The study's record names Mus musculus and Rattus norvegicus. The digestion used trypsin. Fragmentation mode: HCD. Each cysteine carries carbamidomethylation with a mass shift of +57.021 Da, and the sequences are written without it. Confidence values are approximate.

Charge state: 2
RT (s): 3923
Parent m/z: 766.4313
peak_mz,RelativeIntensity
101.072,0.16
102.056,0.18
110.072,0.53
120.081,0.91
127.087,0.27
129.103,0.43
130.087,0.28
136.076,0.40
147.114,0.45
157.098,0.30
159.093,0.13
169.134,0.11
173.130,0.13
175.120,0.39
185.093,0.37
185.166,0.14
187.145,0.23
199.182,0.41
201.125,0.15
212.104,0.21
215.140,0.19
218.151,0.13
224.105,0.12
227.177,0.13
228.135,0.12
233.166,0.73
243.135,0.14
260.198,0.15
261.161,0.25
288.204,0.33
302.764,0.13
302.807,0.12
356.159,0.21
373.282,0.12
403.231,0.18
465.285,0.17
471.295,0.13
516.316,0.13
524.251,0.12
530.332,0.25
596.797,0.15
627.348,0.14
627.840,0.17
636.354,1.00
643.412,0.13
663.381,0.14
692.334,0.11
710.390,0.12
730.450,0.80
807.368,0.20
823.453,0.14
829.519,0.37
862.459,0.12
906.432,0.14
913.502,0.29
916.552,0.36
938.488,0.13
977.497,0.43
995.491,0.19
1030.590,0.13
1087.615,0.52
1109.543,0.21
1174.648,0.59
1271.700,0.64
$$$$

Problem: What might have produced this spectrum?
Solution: {"IFPSGNSVSILELR": "99%"}

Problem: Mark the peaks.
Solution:
| m/z | ion |
|---|---|
| 636.354 | y12++ |
| 120.081 | F immonium |
| 730.450 | y6+ |
| 233.166 | a2+ |
| 1271.700 | y12+ |
| 1174.648 | y11+ |
| 1087.615 | y10+ |
| 199.182 | IL-CO internal |
| 175.120 | y1+ |
| 185.093 | PS internal |
| 829.519 | y7+ |
| 916.552 | y8+ |
| 288.204 | y2+ |
| 157.098 | PS-CO internal |
| 261.161 | b2+ |
| 530.332 | y4+ |
| 356.159 | PSGN internal |
| 215.140 | LE-CO internal |
| 102.056 | E immonium |
| 627.840 | y12-NH3++ |
| 201.125 | SI internal |
| 243.135 | LE internal |
| 627.348 | y12-H2O++ |
| 173.130 | SI-CO internal |
| 227.177 | IL internal |
| 1030.590 | y9+ |
| 643.412 | y5+ |